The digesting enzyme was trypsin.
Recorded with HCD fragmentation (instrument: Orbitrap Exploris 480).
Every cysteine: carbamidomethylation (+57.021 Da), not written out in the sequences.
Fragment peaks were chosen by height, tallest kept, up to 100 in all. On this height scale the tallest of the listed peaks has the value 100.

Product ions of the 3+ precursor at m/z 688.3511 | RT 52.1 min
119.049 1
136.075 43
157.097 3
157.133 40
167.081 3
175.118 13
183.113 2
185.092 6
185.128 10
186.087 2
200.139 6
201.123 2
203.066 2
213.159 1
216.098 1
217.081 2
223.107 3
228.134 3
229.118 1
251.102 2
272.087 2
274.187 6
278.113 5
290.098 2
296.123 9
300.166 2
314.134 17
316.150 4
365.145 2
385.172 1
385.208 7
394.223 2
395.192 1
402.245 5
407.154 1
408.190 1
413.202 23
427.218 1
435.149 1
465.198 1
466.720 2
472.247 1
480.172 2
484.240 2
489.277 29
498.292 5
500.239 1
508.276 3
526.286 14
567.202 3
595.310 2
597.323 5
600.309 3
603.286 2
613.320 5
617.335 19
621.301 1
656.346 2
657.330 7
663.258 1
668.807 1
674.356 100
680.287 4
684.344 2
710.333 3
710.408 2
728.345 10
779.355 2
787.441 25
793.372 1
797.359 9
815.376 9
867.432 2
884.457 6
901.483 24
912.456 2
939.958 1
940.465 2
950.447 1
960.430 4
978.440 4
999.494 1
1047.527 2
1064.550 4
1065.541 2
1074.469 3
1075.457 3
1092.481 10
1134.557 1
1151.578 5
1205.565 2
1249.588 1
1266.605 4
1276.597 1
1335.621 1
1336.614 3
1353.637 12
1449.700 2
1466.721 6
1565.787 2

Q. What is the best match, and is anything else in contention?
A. AIPSEVLSN[Deamidated]SYNLGQSQVR
Posterior probability: 0.99
Next best: none close

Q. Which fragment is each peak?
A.
136.075	imm Y
157.097	PS-28 internal
157.133	a2
167.081	PS-18 internal
175.118	y1
183.113	LS-18 internal
185.092	PS internal
185.128	b2
186.087	GQ internal
200.139	NL-28 internal
201.123	LS internal
203.066	SN[Deamidated] internal
213.159	VL internal
216.098	QS internal
217.081	SE internal
223.107	SY-28 internal
228.134	NL internal
229.118	EV internal
251.102	SY internal
272.087	SN[Deamidated]S-18 internal
274.187	y2
278.113	YN internal
290.098	SN[Deamidated]S internal
296.123	PSE-18 internal
300.166	y5-18^2+
314.134	PSE internal
316.150	SEV internal
365.145	SYN internal
394.223	y7^2+
402.245	y3
413.202	PSEV internal
427.218	IPSE internal
472.247	y4-17
480.172	N[Deamidated]SYN internal
489.277	y4
526.286	PSEVL internal
597.323	b6
600.309	y5-17
613.320	PSEVLS internal
617.335	y5
656.346	y6-18
657.330	y6-17
668.807	y12-17^2+
674.356	y6
710.408	b7
787.441	y7
884.457	y8-17
901.483	y8
939.958	y17^2+
940.465	y17^2+ isotope
999.494	b10
1047.527	y9-17
1064.550	y9
1134.557	y10-17
1151.578	y10
1249.588	y11-17
1266.605	y11
1276.597	b12
1335.621	y12-18
1336.614	y12-17
1353.637	y12
1449.700	y13-17
1466.721	y13
1565.787	y14

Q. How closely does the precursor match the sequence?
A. The mass error is -0.8 ppm, as the calculated m/z is 688.3516.

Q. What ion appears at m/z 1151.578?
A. Assignment for m/z 1151.578: y10, i.e. the last 10 residues (SYNLGQSQVR), charge 1+.